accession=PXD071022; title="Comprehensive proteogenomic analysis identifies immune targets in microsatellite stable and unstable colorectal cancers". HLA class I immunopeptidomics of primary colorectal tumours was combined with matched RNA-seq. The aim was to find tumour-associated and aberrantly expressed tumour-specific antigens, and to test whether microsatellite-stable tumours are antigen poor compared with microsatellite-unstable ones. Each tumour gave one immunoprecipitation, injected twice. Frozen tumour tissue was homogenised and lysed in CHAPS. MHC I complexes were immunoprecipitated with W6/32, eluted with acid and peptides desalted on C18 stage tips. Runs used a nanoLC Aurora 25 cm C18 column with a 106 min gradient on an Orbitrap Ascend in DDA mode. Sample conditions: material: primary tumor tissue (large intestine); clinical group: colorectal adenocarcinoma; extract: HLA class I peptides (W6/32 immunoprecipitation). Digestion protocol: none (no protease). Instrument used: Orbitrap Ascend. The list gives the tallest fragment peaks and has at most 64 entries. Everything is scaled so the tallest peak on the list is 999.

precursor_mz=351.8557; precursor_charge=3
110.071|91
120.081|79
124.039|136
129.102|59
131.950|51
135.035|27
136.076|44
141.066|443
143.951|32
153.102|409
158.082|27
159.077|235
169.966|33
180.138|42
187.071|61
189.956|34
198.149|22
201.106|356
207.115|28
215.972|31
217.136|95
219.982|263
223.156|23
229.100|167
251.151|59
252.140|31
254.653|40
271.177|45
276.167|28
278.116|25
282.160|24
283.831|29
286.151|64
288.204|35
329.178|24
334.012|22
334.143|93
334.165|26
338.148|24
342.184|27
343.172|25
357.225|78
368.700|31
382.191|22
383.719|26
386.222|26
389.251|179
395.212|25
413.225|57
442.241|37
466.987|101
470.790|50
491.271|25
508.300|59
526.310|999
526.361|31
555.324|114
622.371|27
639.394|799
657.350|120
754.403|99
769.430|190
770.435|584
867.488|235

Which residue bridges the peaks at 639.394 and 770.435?
The interval measures 131.041 and matches methionine (M), residue mass 131.040.

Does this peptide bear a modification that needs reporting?
Modifications to report: none.

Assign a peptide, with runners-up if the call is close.
GEPMLHTRL
Match probability: 99%

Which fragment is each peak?
110.071 is imm H; 159.077 is a(2); 187.071 is b(2); 201.106 is internal PM-CO; 223.156 is internal LH-CO; 229.100 is internal PM; 251.151 is internal LH; 254.653 is y(4)-H2O++; 271.177 is y(2)-NH3; 288.204 is y(2); 342.184 is internal PML; 382.191 is internal MLH; 389.251 is y(3); 395.212 is internal HTR; 508.300 is y(4)-H2O; 526.310 is y(4); 622.371 is y(5)-NH3; 639.394 is y(5); 770.435 is y(6); 867.488 is y(7)

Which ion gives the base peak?
m/z 526.310 is labelled y(4), which refers to the last 4 residues (HTRL), charge 1+.

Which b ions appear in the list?
b2.

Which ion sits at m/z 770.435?
m/z 770.435 is due to y(6), that is, the last 6 residues (MLHTRL), charge 1+.

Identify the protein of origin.
RNA polymerase II subunit A C-terminal domain phosphatase (CTDP1, Q9Y5B0), residues 217 to 225.